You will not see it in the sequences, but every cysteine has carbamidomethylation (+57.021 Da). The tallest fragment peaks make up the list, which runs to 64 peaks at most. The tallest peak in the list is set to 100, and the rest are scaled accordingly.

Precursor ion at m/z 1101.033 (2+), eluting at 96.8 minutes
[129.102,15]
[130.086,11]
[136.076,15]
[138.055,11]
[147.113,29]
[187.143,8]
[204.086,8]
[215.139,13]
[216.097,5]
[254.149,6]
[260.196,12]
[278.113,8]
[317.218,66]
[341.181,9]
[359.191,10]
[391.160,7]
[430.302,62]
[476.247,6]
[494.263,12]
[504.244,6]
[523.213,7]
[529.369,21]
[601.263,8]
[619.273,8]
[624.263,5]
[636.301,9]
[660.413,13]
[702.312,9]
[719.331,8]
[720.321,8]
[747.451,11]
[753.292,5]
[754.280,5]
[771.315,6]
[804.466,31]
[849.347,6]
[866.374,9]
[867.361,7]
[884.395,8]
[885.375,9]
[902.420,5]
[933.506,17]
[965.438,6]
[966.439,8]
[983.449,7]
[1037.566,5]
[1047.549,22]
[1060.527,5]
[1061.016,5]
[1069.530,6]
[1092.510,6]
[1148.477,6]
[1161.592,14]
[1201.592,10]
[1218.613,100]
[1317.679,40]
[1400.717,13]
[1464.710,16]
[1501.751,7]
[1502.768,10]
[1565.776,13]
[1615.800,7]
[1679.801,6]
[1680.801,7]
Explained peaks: 1218.613 -> y12; 317.218 -> y3; 430.302 -> y4; 1317.679 -> y13; 804.466 -> y8; 147.113 -> y1; 1047.549 -> y10; 529.369 -> y5; 933.506 -> y9; 1464.710 -> y14; 129.102 -> y1-H2O; 136.076 -> immonium Y; 1161.592 -> y11; 660.413 -> y6; 1400.717 -> y14-CH4SO; 215.139 -> b2; 1565.776 -> y15; 260.196 -> y2; 130.086 -> y1-NH3; 747.451 -> y7; 1201.592 -> y12-NH3; 359.191 -> b4; 866.374 -> b8-H2O; 636.301 -> b6; 341.181 -> b4-H2O; 619.273 -> b6-NH3; 720.321 -> b7-NH3; 719.331 -> b7-H2O; 278.113 -> internal-YN; 187.143 -> a2; 1615.800 -> y16-CH4SO; 1680.801 -> y16 13C; 983.449 -> b9; 867.361 -> b8-NH3; 1679.801 -> y16; 254.149 -> b3-H2O; 504.244 -> b5-H2O; 1092.510 -> parent-NH3²⁺; 216.097 -> internal-NT
Leading candidate: LTGSYNTM[Oxidation]VGNNEGSMVLGLK
Reliability: 99%
Intensity explained: 79% | Backbone bonds with an ion: 18 of 20 | Observed mass: 2200.051 Da

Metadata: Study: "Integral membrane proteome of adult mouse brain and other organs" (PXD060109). The sample material stems from Mus musculus. Experimental condition: genotype: wild type; material: skeletal muscle; extract: integral membrane fraction (carbonate-extracted); time: adult. Protease: trypsin.